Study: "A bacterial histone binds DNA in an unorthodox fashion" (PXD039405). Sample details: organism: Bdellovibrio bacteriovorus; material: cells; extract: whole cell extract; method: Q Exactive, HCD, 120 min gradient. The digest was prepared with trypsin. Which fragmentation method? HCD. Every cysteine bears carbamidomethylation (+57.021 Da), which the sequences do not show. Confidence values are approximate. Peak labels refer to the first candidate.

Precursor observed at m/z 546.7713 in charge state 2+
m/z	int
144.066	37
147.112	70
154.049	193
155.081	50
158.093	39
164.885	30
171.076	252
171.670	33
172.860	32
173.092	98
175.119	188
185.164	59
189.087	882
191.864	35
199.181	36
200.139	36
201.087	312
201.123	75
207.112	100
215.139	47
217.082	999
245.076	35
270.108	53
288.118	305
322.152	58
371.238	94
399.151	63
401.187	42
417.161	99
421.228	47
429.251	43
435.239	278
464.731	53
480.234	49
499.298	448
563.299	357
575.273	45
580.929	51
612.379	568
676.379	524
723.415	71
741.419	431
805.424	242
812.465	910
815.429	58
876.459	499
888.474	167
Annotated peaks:
175.119	y1
322.152	y2
435.239	y3
563.299	y4
676.379	y5
805.424	y6
876.459	y7
217.082	b2
288.118	b3
417.161	b4
158.093	y1-NH3
371.238	y3-CH4SO
499.298	y4-CH4SO
612.379	y5-CH4SO
741.419	y6-CH4SO
812.465	y7-CH4SO
270.108	b3-H2O
399.151	b4-H2O
189.087	a2
173.092	internal EA-CO
201.087	internal EA
Best candidate: SEAEIQLM(+15.99)R (prob. 99%)
PTMs: oxidation on M8 | Elemental formula: C44H77N13O17S | Calculated mass: 1091.5281 Da | Precursor mass error: -0.1 ppm | Intensity explained: 81% | Source protein: FAD-binding oxidoreductase (B9G79_04805, A0A1Z3N646) | Residues: 435-443 | Neutral mass: 1091.528 Da